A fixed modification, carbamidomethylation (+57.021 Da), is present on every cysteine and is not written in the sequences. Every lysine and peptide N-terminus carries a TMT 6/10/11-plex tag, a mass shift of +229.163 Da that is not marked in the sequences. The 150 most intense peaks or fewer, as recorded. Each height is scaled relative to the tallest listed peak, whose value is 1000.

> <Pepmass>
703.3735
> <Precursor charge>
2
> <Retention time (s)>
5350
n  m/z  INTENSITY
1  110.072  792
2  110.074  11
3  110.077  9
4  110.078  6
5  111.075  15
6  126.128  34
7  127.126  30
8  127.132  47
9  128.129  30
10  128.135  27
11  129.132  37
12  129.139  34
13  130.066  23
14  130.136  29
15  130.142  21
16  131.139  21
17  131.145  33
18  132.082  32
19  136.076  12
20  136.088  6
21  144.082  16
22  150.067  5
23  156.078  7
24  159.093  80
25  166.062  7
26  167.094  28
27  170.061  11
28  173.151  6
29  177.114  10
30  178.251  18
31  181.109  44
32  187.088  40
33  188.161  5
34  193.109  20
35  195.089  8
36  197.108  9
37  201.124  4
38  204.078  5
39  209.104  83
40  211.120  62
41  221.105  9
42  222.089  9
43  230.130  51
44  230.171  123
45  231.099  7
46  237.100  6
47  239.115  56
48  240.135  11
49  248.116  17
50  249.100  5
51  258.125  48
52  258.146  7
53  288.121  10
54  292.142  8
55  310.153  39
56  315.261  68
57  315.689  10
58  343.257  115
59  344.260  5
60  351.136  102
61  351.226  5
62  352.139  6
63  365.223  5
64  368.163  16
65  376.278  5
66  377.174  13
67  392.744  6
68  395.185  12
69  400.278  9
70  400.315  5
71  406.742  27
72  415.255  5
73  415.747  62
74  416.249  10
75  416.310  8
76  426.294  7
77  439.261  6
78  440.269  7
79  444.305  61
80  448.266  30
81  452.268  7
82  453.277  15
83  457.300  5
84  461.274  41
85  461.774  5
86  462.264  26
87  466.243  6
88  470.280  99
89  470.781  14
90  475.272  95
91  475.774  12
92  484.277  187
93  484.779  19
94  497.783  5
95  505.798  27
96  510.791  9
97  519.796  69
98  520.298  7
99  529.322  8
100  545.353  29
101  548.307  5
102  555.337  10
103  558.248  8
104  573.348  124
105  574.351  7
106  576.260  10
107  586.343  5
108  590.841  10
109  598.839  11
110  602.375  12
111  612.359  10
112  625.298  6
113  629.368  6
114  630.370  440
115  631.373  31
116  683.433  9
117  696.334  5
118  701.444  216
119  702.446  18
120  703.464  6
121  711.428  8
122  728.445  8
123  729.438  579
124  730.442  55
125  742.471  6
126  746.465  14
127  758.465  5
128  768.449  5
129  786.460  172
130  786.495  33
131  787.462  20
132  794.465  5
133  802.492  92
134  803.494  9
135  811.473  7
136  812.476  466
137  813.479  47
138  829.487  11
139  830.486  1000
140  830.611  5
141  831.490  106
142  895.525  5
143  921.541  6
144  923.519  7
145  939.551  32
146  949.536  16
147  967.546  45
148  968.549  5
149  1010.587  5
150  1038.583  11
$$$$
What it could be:
* ITEGVTHAWY 0.99
Formula: C63[13C]4H97N14[15N]O18
Monoisotopic mass: 1404.7241 Da
Backbone bonds with an ion: 8 of 9
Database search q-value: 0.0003
Protein: Hydrogen:quinone oxidoreductase (Dhaf_2742, B8FWF6)
Taxon: Desulfitobacterium hafniense
Observed mass: 1404.732 Da
Specificity: one end was not made by the enzyme
Peaks accounted for:
m/z 368.16: y2
m/z 576.26: y4
m/z 343.26: b1
m/z 444.31: b2
m/z 573.35: b3
m/z 630.37: b4
m/z 729.44: b5
m/z 830.49: b6
m/z 967.55: b7
m/z 484.28: b7++
m/z 1038.58: b8
m/z 519.80: b8++
m/z 558.25: y4-H2O
m/z 426.29: b2-H2O
m/z 555.34: b3-H2O
m/z 612.36: b4-H2O
m/z 711.43: b5-H2O
m/z 812.48: b6-H2O
m/z 949.54: b7-H2O
m/z 475.27: b7-H2O++
m/z 510.79: b8-H2O++
m/z 315.26: a1
m/z 416.31: a2
m/z 545.35: a3
m/z 602.38: a4
m/z 701.44: a5
m/z 802.49: a6
m/z 939.55: a7
m/z 1010.59: a8
m/z 181.11: internal HA-CO
m/z 201.12: internal VT
m/z 209.10: internal HA
m/z 211.12: internal TH-CO
m/z 221.11: internal TH-H2O
m/z 230.13: internal AW-CO
m/z 231.10: internal TE
m/z 239.12: internal TH
m/z 240.14: internal GVT-H2O
m/z 258.13: internal AW
m/z 258.15: internal GVT
m/z 288.12: internal TEG
m/z 292.14: internal THA-H2O
m/z 310.15: internal THA
m/z 395.19: internal HAW
m/z 110.07: imm(H)
m/z 136.08: imm(Y)
m/z 159.09: imm(W)
m/z 230.17: tag ion
m/z 126.13: reporter
m/z 127.13: reporter
m/z 127.13: reporter
m/z 128.13: reporter
m/z 128.14: reporter
m/z 129.13: reporter
m/z 129.14: reporter
m/z 130.14: reporter
m/z 130.14: reporter
m/z 131.14: reporter
m/z 131.15: reporter
m/z 344.26: b1 iso1
m/z 475.77: b7-H2O++ iso1
m/z 484.78: b7++ iso1
m/z 520.30: b8++ iso1
m/z 574.35: b3 iso1
m/z 631.37: b4 iso1
m/z 702.45: a5 iso1
m/z 730.44: b5 iso1
m/z 803.49: a6 iso1
m/z 813.48: b6-H2O iso1
m/z 831.49: b6 iso1
m/z 968.55: b7 iso1

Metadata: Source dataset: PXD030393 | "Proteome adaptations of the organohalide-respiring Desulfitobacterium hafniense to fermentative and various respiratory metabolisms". Derived from Desulfitobacterium hafniense DCB-2. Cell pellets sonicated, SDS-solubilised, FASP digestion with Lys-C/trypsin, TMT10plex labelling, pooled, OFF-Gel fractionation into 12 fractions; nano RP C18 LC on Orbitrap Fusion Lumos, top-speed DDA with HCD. Conditions of this sample: strain: DCB-2; material: cells; extract: OFF-Gel peptide fraction; fraction: 05. Enzymatic digestion was performed using trypsin. The instrument in this experiment was Orbitrap Fusion Lumos; ions were fragmented by HCD.